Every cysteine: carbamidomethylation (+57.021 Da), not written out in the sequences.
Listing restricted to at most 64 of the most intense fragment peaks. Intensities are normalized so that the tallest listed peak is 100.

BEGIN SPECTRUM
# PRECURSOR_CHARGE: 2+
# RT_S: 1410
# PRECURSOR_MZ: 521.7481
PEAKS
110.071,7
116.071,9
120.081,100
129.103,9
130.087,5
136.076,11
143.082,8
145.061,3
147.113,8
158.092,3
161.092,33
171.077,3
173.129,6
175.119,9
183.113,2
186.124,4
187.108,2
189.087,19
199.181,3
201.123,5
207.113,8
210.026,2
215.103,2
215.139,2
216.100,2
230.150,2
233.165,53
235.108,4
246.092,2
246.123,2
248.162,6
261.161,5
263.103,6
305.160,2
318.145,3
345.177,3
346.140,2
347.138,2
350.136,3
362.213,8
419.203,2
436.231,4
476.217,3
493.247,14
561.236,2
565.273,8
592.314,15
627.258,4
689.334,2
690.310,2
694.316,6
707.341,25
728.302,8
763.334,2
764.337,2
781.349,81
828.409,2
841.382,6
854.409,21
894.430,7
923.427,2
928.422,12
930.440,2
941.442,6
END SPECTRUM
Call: TSFDVMNTK (0.99)
PTMs: none
Calculated mass: 1041.4801 Da
Precursor error: +1.5 ppm
Explained intensity: 51%
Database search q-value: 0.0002
Measured neutral mass: 1041.482 Da
Order taken from the database: M6-N7
Fragment assignments: 120.08 imm(F), 129.10 y1-H2O+, 130.09 y1-NH3+, 147.11 y1+, 161.09 a2+, 171.08 b2-H2O+, 187.11 int. DV-CO, 189.09 b2+, 207.11 int. SF-CO, 215.10 int. DV, 216.10 int. NT, 230.15 y2-H2O+, 235.11 int. SF, 246.09 int. MN, 248.16 y2+, 263.10 int. FD, 318.15 b3-H2O+, 345.18 y3-NH3+, 347.14 int. MNT, 350.14 int. SFD, 476.22 y4-NH3+, 493.25 y4+, 592.31 y5+, 689.33 y6-H2O+, 690.31 y6-NH3+, 707.34 y6+, 854.41 y7+, 923.43 y8-H2O+, 941.44 y8+
Probable second peptide in the scan: FISEENFR (2+, m/z 521.25): 175.12 y1+, 261.16 b2+, 436.23 y3+, 565.27 y4+, 694.32 y5+, 781.35 y6+, 894.43 y7+

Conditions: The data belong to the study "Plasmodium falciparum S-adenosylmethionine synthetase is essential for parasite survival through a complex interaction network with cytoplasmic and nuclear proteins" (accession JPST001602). The sample: organism: Plasmodium falciparum; strain: NF54; extract: streptavidin pull-down of biotinylated proteins; method: nanoLC-MS/MS Orbitrap Exploris 480 DDA positive mode. The proteins underwent trypsin digestion. The technique used to fragment the peptides was HCD.